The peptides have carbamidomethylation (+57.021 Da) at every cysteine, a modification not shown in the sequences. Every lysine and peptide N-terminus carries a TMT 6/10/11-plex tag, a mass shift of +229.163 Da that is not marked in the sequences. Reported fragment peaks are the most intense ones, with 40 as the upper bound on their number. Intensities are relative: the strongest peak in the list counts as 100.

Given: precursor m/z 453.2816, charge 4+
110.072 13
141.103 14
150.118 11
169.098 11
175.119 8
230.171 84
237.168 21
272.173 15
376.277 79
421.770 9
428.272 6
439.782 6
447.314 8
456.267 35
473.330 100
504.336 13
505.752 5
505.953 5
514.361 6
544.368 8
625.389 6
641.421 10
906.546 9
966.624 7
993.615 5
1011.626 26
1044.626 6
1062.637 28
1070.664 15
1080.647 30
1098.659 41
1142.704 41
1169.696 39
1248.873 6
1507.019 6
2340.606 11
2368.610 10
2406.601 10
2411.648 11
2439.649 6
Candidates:
- PEPTKSAPAPK: secure
Modifications: only the fixed ones | Mass error: +0.2 ppm | Matched intensity: 67% | Bonds covered: 7 of 10 | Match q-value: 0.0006 | Observed mass: 1809.097 Da
Assigned peaks: 141.103 = int. AP-CO; 169.098 = int. AP; 230.171 = intact tag; 237.168 = y2++; 376.277 = y1+; 428.272 = a2+; 456.267 = b2+; 473.330 = y2+; 544.368 = y3+; 641.421 = y4+; 993.615 = b5-H2O+; 1011.626 = b5+; 1070.664 = a6+; 1080.647 = b6-H2O+; 1098.659 = b6+; 1169.696 = b7+

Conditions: Sample origin: Homo sapiens. Sample conditions: strain: iPSC line with NKX2-1 GFP and SFTPC tdTomato reporters; material: iPSC-derived alveolar epithelial type 2 cells; genotype: doxycycline-inducible KRAS G12D in AAVS1; extract: whole proteome; tmt mix: doxycycline vs vehicle. The proteins underwent trypsin digestion. What were the spectra measured on? Q Exactive HF-X. Fragments with a clear isotope pattern were recalculated as singly charged ions.